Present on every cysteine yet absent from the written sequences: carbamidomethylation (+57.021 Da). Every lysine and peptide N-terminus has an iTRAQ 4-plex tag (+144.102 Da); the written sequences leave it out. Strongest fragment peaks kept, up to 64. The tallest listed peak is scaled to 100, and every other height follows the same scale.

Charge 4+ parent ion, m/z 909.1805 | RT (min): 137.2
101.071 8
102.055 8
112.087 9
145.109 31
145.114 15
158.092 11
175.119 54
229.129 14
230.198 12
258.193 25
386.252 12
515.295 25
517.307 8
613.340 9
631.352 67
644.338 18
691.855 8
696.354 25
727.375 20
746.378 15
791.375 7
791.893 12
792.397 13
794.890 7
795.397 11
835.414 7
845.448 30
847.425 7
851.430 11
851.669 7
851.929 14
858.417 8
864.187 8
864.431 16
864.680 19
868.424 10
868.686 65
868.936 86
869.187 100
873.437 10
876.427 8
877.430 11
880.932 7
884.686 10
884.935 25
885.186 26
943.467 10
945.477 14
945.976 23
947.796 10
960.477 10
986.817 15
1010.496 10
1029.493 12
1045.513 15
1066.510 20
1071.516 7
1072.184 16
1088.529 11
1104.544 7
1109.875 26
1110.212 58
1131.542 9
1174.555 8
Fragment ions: y(1)+ = 175.119 | y(5)+ = 517.307 | y(6)+ = 631.352 | y(7)+ = 746.378 | y(8)+ = 845.448 | y(9)+ = 960.477 | y(10)+ = 1088.529 | y(12)++ = 696.354 | b(1)+ = 258.193 | b(2)+ = 386.252 | b(3)+ = 515.295 | b(4)+ = 644.338 | b(5)+ = 791.375 | y(1)-NH3+ = 158.092 | y(2)-NH3+ = 229.129 | y(6)-H2O+ = 613.340 | y(10)-NH3+ = 1071.516 | y(14)-H3PO4++ = 794.890 | y(15)-H3PO4++ = 851.430 | y(17)-H3PO4++ = 945.477 | y(19)-H3PO4++ = 1045.513 | y(21)-H3PO4++ = 1174.555 | b(5)-CH4SO+ = 727.375 | b(16)-H2O++ = 1029.493 | a(1)+ = 230.198 | p-H3PO4++++ = 884.686 | imm(Q) = 101.071 | imm(E) = 102.055 | imm(R-NH3) = 112.087 | tag ion = 145.109 | y(14)-H3PO4++ 13C = 795.397 | y(15)-H3PO4++ 13C = 851.929 | p-H3PO4++++ 13C = 884.935 | p-H3PO4++++ 13C2 = 885.186 | y(17)-H3PO4++ 13C = 945.976
Assignment: LQEEM(+15.99)LQREEAESTLQS(+79.97)FRQDVDNASLAR (confidence 85%) / LQEEM(+15.99)LQREEAES(+79.97)TLQSFRQDVDNASLAR (confidence 10%)
Modified residues: oxidation on M5 and phosphorylation on S17 | Elemental formula: C144[13C]3H242N44[15N]O58PS | Calculated monoisotopic mass: 3632.6900 Da | Mass error: +0.8 ppm | Intensity explained: 51% | Backbone bonds with an ion: 13 of 28 | Protein: Vimentin (Vim, P20152) | Residues the ladder does not order: L6-S17, F18-R19, A25-A28

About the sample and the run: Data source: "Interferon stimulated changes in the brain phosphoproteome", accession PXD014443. The sample derives from Mus musculus. The study asks how type I interferon (IFN-α) changes protein phosphorylation in the brain. Primary mouse microglia and astrocytes were treated with IFN-α for 0, 5, 15 and 30 min, and cerebella of transgenic GIFN39 mice with brain-targeted IFN-α production were compared with wild-type mice. Conditions were multiplexed with isobaric labels, and peptides were split into phospho-enriched and non-phosphorylated populations with HILIC fractionation. Digestion was done with trypsin. Acquisition was done on Q Exactive.